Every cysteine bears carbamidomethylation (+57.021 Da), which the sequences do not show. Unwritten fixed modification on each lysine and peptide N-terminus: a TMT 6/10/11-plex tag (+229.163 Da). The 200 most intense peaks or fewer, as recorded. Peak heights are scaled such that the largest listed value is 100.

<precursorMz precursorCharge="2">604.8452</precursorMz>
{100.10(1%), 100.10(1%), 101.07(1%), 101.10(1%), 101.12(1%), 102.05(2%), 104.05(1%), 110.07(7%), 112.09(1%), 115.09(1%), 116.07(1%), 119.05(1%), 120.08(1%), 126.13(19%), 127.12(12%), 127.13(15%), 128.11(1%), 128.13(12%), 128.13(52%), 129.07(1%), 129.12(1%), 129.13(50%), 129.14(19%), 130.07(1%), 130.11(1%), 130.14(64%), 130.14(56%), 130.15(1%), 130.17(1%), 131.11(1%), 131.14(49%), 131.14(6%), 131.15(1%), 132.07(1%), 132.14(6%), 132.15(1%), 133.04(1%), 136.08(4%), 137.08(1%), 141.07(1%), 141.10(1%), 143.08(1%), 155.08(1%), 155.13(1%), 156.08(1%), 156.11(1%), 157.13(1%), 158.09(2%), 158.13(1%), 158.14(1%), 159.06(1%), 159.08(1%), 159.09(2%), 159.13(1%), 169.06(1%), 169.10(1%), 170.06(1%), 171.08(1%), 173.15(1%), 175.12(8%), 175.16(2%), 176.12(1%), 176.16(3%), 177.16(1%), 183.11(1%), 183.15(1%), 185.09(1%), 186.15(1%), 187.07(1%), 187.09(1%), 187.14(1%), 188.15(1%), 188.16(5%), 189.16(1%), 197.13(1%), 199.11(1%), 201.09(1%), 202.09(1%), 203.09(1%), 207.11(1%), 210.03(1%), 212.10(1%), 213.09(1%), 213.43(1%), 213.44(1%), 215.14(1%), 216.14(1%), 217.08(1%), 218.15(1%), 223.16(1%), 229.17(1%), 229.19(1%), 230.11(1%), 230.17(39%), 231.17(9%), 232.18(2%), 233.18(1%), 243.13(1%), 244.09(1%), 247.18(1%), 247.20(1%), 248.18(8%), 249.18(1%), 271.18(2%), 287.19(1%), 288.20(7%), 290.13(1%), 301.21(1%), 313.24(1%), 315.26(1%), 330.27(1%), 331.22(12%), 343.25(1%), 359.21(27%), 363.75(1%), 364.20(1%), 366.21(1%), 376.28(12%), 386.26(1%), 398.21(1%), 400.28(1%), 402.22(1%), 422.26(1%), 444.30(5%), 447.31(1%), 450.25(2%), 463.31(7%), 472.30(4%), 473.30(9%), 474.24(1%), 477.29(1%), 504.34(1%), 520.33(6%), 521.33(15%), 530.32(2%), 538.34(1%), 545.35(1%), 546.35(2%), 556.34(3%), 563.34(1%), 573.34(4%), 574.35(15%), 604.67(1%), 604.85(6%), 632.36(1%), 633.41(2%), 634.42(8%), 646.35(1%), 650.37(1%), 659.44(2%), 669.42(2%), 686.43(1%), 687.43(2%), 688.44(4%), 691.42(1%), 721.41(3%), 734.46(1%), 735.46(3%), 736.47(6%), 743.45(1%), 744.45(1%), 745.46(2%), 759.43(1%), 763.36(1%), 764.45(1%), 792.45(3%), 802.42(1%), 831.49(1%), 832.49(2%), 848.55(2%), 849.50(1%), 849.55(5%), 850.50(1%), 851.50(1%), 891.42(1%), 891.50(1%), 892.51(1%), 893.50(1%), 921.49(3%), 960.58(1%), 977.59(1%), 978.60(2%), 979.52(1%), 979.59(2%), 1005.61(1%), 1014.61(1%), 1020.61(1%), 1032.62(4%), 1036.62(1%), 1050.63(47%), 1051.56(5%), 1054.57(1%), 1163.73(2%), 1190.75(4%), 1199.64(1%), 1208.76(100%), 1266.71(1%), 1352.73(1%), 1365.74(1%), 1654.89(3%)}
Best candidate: GYISAAELR
Probability correct: 90%
Precursor error: -0.4 ppm; Matched intensity: 52%; Backbone bonds with an ion: 8 of 8; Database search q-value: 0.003; Neutral mass: 1207.676 Da; Cleavage: one end was not made by the enzyme; Residues the ladder does not order: none
Peak annotations: 175.12 y1 | 288.20 y2 | 646.35 y6 | 759.43 y7 | 287.19 b1 | 450.25 b2 | 563.34 b3 | 650.37 b4 | 721.41 b5 | 792.45 b6 | 921.49 b7 | 158.09 y1-NH3 | 271.18 y2-NH3 | 632.36 b4-H2O | 422.26 a2 | 764.45 a6 | 893.50 a7 | 604.85 precursor++ | 102.05 Imm-E | 112.09 Imm-R-NH3 | 136.08 Imm-Y | 230.17 tag ion | 126.13 reporter | 127.12 reporter | 127.13 reporter | 128.13 reporter | 128.13 reporter | 129.13 reporter | 129.14 reporter | 130.14 reporter | 130.14 reporter | 131.14 reporter | 131.14 reporter | 131.15 reporter | 137.08 Imm-Y isotope | 176.12 y1 isotope | 231.17 tag ion isotope | 232.18 tag ion 2nd isotope | 233.18 tag ion 3rd isotope

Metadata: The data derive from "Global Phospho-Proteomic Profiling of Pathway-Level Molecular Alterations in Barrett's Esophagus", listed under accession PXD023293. Biological source: Homo sapiens. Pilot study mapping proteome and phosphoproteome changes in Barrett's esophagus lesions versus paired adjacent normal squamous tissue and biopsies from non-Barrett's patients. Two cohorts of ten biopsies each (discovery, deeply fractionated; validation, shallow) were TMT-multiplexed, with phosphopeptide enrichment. Sample details: material: esophageal biopsy; multiplexed: Barrett's esophagus, paired adjacent normal and non-Barrett's control biopsies. The proteins were cleaved with trypsin. Analysis was carried out on Q Exactive HF-X. Processing: isotope clusters collapsed and converted to charge 1; other peaks left as measured.